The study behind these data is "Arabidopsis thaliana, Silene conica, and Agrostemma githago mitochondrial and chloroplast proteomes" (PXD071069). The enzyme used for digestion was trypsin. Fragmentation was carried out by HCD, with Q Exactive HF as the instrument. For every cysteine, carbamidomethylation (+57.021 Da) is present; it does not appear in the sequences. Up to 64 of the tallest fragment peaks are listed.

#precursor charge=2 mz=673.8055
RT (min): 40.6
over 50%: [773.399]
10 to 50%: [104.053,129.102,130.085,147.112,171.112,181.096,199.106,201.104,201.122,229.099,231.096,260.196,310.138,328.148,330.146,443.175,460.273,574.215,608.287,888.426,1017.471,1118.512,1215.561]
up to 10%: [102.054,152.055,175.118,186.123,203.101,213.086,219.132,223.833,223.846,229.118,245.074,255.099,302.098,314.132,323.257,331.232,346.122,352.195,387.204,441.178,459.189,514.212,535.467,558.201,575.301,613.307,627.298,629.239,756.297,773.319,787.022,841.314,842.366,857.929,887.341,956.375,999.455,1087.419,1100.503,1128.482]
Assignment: MPTEDPTDEALK [probable]
Molecular formula: C56H91N13O23S; Mass error: -7.9 ppm; Cleavages seen: 10 of 11; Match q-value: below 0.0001; Residues the ladder does not order: P6-T7
Ions assigned:
773.399 y7
1118.512 y10
608.287 y11(2+)
104.053 imm(M)
443.175 internal PTED
888.426 y8
201.104 a2
147.112 y1
1017.471 y9
129.102 y1-H2O
181.096 internal PT-H2O
171.112 internal PT-CO
199.106 internal PT
130.085 y1-NH3
1215.561 y11
460.273 y4
330.146 b3
574.215 b5
260.196 y2
229.099 b2
310.138 internal PTE-H2O
328.148 internal PTE
231.096 internal TE
346.122 internal TED
331.232 y3
203.101 internal TE-CO
514.212 internal PTDEA
627.298 internal PTDEAL
887.341 b8
387.204 y7(2+)
459.189 b4
575.301 y5
1100.503 y10-H2O
999.455 y9-H2O
213.086 internal DP
1087.419 b10
245.074 internal ED
314.132 internal DPT
441.178 b4-H2O
102.054 imm(E)